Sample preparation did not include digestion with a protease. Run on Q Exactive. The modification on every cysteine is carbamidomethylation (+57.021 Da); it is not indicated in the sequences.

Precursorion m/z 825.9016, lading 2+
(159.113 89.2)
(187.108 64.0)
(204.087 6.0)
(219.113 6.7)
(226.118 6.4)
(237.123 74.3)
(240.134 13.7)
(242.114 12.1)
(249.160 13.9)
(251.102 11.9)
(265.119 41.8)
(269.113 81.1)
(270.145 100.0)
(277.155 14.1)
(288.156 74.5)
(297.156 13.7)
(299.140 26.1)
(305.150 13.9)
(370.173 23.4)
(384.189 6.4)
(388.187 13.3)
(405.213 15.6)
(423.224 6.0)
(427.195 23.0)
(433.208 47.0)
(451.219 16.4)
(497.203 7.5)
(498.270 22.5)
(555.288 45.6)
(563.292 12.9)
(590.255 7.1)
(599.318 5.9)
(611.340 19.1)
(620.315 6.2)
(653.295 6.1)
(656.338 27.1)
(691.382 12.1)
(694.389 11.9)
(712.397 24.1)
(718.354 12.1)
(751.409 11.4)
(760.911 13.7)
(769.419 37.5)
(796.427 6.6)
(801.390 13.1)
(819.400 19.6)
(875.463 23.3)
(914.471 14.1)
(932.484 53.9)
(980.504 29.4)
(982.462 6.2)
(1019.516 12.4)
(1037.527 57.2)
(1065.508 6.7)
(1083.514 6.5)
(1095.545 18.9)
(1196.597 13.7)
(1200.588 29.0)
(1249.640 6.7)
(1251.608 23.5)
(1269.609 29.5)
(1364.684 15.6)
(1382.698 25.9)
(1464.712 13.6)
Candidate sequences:
#1 SVTYYGPSGQKTIYS, probability 99%
Modified residues: none
Elemental formula: C75H111N17O25
Precursor error: -3.1 ppm
Explained intensity: 63%
Cleavages seen: 9 of 14
Protein's organism: Mus musculus
Annotation: 269.113 (y2) | 611.340 (y5) | 796.427 (y7) | 980.504 (y9) | 1037.527 (y10) | 1200.588 (y11) | 1464.712 (y13) | 187.108 (b2) | 288.156 (b3) | 451.219 (b4) | 1269.609 (b12) | 1382.698 (b13) | 251.102 (y2-18) | 1019.516 (y10-18) | 270.145 (b3-18) | 433.208 (b4-18) | 653.295 (b6-18) | 1251.608 (b12-18) | 1364.684 (b13-18) | 159.113 (a2) | 423.224 (a4) | 237.123 (int TY-28) | 242.114 (int GPS) | 249.160 (int IY-28) | 265.119 (int TY) | 277.155 (int IY) | 370.173 (int PSGQ) | 498.270 (int PSGQK) | 599.318 (int PSGQKT)